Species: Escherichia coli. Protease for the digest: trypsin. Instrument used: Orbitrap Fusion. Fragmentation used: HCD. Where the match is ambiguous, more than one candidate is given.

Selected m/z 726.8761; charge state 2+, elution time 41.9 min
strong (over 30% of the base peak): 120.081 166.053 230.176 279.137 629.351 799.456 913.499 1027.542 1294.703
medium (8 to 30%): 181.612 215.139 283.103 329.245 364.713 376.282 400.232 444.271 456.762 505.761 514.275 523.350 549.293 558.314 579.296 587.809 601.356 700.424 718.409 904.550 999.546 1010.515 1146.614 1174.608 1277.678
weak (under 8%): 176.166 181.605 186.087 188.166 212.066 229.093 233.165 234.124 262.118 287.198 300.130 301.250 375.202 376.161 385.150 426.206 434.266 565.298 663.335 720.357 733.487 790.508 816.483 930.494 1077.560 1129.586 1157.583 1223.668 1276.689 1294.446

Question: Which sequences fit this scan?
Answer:
  (+229.16)-VDGGAVANNFLM(+15.99)	99%

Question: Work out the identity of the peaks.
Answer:
m/z 629.351: b5
m/z 166.053: y1
m/z 799.456: b7
m/z 1027.542: b9
m/z 279.137: y2
m/z 913.499: b8
m/z 120.081: imm F
m/z 444.271: b2
m/z 601.356: a5
m/z 558.314: b4
m/z 215.139: y2-CH4SO
m/z 1174.608: b10
m/z 1146.614: a10
m/z 1010.515: b9-NH3
m/z 329.245: b1
m/z 999.546: a9
m/z 229.093: internal NN
m/z 186.087: internal AN
m/z 300.130: internal ANN
m/z 376.161: internal NNF
m/z 234.124: internal NF-CO
m/z 1157.583: b10-NH3
m/z 426.206: y3
m/z 262.118: internal NF
m/z 375.202: internal NFL

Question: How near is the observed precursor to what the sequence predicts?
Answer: Taking 726.8714 as the calculated m/z, the error equals +6.5 ppm.

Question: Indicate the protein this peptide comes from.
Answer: Glycerol kinase (glpK, P0A6F4), residues 409 to 420.

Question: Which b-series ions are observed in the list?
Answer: b1, b2, b4, b5, b7, b8, b9 and b10.